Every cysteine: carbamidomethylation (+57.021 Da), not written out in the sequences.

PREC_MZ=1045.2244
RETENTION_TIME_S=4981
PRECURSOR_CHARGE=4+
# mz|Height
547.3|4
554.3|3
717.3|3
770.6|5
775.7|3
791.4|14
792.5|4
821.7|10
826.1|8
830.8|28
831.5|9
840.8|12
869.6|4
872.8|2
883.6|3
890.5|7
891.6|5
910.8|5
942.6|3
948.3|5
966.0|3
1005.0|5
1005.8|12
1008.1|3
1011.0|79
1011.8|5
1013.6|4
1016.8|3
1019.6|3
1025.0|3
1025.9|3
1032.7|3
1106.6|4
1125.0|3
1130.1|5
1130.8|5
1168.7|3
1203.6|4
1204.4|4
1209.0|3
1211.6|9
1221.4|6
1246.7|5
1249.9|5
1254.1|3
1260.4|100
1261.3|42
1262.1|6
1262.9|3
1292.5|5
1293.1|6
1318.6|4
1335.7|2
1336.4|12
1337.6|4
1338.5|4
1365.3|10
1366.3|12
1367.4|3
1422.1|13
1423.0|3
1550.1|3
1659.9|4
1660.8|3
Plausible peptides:
* SCIHNFMATPEFLINDYTHNIPLIDDTDVDENEER (90%)
Mods: only the fixed ones
Formula: C180H269N47O64S2
Explained intensity: 43%
Bond coverage: 8 of 34
Source protein: Calcium-transporting ATPase (Atp2b3, Q0VF55)
Residues: 1136-1170
Organism: Mus musculus
Observed mass: 4176.868 Da
Order not shown by the fragments: S1-I21, P22-L23, D28-V29, D30-E31, N32-R35
Assigned peaks: {"547.3": "y4", "791.4": "y6", "792.5": "y6 isotope", "830.8": "y14++", "840.8": "b21+++", "1005.8": "y8", "1106.6": "y9", "1211.6": "b31+++", "1221.4": "y10", "1260.4": "b21++", "1318.6": "y11-H2O", "1336.4": "y11", "1337.6": "y11 isotope", "1365.3": "b23++", "1422.1": "b24++", "1659.9": "y14", "1660.8": "y14 isotope"}

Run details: The biological source of the sample is Mus musculus. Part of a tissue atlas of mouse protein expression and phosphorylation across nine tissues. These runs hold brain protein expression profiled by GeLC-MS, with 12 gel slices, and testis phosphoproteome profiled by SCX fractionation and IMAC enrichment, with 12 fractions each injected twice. Sample details: run type: fraction series; material: brain; extract: whole proteome, in-gel tryptic digest; fraction: 4. Protein digestion was performed with trypsin. Setup: LTQ Orbitrap, CID. The fragment scans are low resolution (about ±0.5 m/z).